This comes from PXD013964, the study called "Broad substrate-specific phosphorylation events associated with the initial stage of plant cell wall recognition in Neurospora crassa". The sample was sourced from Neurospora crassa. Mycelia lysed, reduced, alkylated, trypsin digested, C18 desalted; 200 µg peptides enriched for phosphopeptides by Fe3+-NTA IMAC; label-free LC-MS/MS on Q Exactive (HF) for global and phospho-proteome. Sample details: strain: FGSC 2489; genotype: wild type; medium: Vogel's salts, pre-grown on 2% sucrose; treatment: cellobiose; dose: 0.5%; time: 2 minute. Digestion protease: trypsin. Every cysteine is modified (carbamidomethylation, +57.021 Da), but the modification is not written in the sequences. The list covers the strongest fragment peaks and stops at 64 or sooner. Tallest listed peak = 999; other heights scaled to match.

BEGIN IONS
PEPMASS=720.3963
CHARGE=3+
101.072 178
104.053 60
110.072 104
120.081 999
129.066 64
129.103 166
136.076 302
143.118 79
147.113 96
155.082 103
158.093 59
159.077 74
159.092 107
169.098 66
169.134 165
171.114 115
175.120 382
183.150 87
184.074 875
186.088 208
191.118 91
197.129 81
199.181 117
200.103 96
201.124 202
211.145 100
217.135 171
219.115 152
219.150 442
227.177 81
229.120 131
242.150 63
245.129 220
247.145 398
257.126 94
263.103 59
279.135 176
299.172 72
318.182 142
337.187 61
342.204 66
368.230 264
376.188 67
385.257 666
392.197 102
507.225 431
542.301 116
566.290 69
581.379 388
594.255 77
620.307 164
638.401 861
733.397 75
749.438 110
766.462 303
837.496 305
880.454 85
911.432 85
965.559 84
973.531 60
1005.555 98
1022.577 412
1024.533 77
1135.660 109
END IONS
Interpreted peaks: 175.120 y1, 385.257 y3, 581.379 y5, 638.401 y6, 766.462 y7, 837.496 y8, 965.559 y9, 1022.577 y10, 1135.660 y11, 247.145 b2, 318.182 b3, 911.432 b8, 158.093 y1-NH3, 368.230 y3-NH3, 749.438 y7-NH3, 1005.555 y10-NH3, 219.150 a2, 143.118 internal LG-CO, 155.082 internal GP, 159.077 internal AS, 169.134 internal PV-CO, 171.114 internal LG, 183.150 internal PL-CO, 186.088 internal GQ, 191.118 internal FA-CO, 197.129 internal PV, 199.181 internal LL-CO, 200.103 internal QA, 201.124 internal DL-CO, 211.145 internal PL, 217.135 internal PF-CO, 219.115 internal FA, 227.177 internal LL, 229.120 internal DL, 245.129 internal PF, 257.126 internal GQA, 263.103 internal FD, 299.172 internal LGQ, 342.204 internal DLL, 376.188 internal FDL, 392.197 internal PFF, 507.225 internal PFFD, 620.307 internal PFFDL, 733.397 internal PFFDLL, 101.072 imm Q, 120.081 imm F
Leading candidate: VFASPFFDLLGQAQGPVPLR (0.99)
Elemental formula: C103H155N25O26; Theoretical neutral mass: 2158.1575 Da; Mass error: +4.4 ppm; Share of listed intensity explained: 79%; Cleavages seen: 12 of 19; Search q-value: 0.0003; Neutral mass: 2158.167 Da